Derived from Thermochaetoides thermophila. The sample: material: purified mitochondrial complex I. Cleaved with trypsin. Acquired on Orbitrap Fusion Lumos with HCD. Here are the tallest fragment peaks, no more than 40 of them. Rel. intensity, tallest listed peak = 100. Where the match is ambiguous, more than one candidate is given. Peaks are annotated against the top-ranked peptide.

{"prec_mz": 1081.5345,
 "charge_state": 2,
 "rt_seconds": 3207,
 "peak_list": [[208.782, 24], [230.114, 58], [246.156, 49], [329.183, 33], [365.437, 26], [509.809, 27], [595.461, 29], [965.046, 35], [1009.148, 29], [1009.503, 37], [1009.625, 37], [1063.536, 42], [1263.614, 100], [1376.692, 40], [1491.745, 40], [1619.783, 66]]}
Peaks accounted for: 246.156 (y2) | 1063.536 (y9) | 1263.614 (y11) | 1376.692 (y12) | 1491.745 (y13) | 1619.783 (y14) | 230.114 (b2) | 329.183 (b3)
ID: TQVDVQDIAEAEELFLDAR
Confidence: 90%
Modified residues: none | Theoretical neutral mass: 2161.0539 Da | Precursor error: +0.3 ppm | Intensity explained: 64% | Bonds covered: 8 of 18 | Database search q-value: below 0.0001 | From protein: RuvB-like helicase (CTHT_0006820, G0RYI5) | Location: 424-442 | Organism: Chaetomium thermophilum | Observed mass: 2161.054 Da | Order not shown by the fragments: T1-Q2, D4-V5, A9-E10, A11-D17, A18-R19